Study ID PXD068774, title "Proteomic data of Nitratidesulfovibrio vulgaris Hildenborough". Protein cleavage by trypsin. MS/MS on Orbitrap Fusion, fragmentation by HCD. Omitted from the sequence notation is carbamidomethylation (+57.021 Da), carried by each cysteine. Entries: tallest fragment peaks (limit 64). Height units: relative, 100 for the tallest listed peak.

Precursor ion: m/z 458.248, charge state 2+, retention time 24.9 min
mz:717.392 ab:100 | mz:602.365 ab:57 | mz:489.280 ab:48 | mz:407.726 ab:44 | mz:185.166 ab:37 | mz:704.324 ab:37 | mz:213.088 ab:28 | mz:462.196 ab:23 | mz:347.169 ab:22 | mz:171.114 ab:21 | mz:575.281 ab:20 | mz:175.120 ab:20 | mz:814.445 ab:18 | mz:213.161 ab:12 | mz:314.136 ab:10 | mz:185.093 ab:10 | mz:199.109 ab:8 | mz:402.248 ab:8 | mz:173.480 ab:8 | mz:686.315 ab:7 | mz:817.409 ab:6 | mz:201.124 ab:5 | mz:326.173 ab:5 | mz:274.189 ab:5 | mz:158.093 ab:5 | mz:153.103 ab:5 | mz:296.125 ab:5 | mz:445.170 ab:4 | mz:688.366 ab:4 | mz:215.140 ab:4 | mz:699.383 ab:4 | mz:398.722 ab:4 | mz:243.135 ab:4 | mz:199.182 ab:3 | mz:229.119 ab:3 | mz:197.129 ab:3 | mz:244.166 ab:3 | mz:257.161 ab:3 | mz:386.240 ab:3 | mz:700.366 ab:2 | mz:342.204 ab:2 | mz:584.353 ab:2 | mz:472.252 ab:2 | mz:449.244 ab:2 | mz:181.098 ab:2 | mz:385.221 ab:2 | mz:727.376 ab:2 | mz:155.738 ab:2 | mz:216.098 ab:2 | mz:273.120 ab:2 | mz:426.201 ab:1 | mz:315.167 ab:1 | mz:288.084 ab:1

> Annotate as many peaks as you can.
mz,ion
175.120,y1+
274.189,y2+
402.248,y3+
489.280,y4+
602.365,y5+
717.392,y6+
814.445,y7+
407.726,y7++
199.109,b2+
314.136,b3+
158.093,y1-NH3+
257.161,y2-NH3+
385.221,y3-NH3+
472.252,y4-NH3+
584.353,y5-H2O+
699.383,y6-H2O+
700.366,y6-NH3+
398.722,y7-H2O++
181.098,b2-H2O+
296.125,b3-H2O+
171.114,a2+
449.244,prec-H2O++
185.093,PD-CO internal
201.124,LS internal
213.088,PD internal
216.098,SQ internal
229.119,DL internal
315.167,SQV internal
326.173,PDL internal

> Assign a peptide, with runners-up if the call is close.
TPDLSQVR (confidence 0.99)

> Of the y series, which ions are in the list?
y1, y2, y3, y4, y5, y6 and y7.